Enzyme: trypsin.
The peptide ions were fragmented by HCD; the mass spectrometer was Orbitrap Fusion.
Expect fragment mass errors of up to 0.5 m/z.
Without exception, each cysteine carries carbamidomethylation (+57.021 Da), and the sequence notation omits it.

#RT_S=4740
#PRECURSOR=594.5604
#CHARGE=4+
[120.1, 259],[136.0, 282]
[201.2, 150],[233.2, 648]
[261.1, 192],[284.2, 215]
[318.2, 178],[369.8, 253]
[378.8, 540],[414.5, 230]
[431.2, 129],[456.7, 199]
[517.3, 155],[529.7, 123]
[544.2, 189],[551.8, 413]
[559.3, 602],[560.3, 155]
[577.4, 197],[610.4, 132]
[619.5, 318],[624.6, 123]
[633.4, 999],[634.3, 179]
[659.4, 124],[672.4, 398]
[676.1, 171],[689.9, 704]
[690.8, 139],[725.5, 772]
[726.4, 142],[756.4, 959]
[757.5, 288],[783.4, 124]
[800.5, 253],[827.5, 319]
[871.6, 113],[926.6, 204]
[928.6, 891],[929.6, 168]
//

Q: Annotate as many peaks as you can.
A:
y2: 284.2
y3: 431.2
y5: 659.4
y6: 756.4
y6++: 378.8
y7: 827.5
y8: 926.6
b10++: 551.8
b11++: 633.4
b12++: 689.9
b13++: 725.5
y7++ or b7-H2O++: 414.5
imm F: 120.1
imm Y: 136.0
y6 13C: 757.5

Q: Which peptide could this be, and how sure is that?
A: {"RKCDTLAEAGYLAVAPDLFHK": 0.99}

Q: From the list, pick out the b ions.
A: b10, b11, b12 and b13.

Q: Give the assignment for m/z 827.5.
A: m/z 827.5 is due to y7, that is, the last 7 residues (APDLFHK), charge 1+.

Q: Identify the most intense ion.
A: The annotation at m/z 633.4 is b11++, which stands for the first 11 residues (RKCDTLAEAGY), charge 2+.

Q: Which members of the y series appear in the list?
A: y2, y3, y5, y6, y7 and y8.